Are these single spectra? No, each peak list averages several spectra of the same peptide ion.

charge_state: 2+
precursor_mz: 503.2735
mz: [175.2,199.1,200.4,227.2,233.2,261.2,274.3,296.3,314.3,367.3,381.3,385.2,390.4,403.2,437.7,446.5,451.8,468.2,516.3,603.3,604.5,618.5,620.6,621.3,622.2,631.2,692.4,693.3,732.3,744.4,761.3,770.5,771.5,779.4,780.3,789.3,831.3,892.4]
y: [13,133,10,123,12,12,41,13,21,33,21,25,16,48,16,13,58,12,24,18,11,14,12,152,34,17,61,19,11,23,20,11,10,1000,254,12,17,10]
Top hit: LISAMSEVR
Match confidence: 0.99
Modifications: none
Calculated mass: 1004.5325 Da
Source protein: Galactonate operon transcriptional repressor (dgoR, P31460)
Protein positions: 94-102
Order not shown by the fragments: V8-R9
Fragment annotation: 274.3: y2 | 403.2: y3 | 621.3: y5 | 692.4: y6 | 779.4: y7 | 227.2: b2 | 314.3: b3 | 516.3: b5 | 381.3: y7-H2O(2+) | 367.3: b4-H2O | 199.1: a2 | 622.2: y5 13C | 693.3: y6 13C | 780.3: y7 13C

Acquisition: Organism(s): Escherichia coli. Fragmented using CID. Low-resolution MS/MS; allow 0.5 m/z on fragment masses.